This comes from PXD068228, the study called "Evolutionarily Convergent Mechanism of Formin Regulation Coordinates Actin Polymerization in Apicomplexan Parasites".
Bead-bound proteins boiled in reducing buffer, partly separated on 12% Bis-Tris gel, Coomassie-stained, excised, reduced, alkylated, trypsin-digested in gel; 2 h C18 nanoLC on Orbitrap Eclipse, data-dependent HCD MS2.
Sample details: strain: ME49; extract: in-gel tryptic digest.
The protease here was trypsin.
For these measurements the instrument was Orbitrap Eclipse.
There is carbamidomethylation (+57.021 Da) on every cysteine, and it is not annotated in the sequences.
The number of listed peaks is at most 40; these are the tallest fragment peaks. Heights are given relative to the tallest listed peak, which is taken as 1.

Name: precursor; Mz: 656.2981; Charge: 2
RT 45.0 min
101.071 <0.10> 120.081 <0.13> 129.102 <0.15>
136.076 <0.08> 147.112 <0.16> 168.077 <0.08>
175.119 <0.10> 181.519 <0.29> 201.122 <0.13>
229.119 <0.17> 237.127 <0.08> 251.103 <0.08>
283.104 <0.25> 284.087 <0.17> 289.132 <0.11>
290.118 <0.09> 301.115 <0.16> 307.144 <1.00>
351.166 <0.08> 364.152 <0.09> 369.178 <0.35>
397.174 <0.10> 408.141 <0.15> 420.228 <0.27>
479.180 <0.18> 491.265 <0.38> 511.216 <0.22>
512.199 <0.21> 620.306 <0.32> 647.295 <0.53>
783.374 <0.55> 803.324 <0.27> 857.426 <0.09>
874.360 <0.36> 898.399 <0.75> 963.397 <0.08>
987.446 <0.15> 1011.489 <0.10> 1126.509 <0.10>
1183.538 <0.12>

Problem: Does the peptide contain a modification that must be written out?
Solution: No reportable modification.

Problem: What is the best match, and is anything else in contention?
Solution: QGDIDYEAICK, probability 0.99

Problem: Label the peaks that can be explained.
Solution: {"y2": 307.144, "y7": 898.399, "y6": 783.374, "p-H2O²⁺": 647.295, "y4": 491.265, "b8-H2O": 874.360, "y5": 620.306, "y3": 420.228, "b7-H2O": 803.324, "b3-H2O": 283.104, "b5-H2O": 511.216, "b5-NH3": 512.199, "internal-DYEA": 479.180, "b3-NH3": 284.087, "internal-DI": 229.119, "b3": 301.115, "y1": 147.112, "y1-H2O": 129.102, "b9-H2O": 987.446, "internal-DYE": 408.141, "internal-DI-CO": 201.122, "y10": 1183.538, "y2-H2O": 289.132, "y8": 1011.489, "b4-NH3": 397.174, "y9": 1126.509, "a1": 101.071, "y2-NH3": 290.118, "internal-YEA": 364.152, "b2-H2O": 168.077, "immonium Y": 136.076}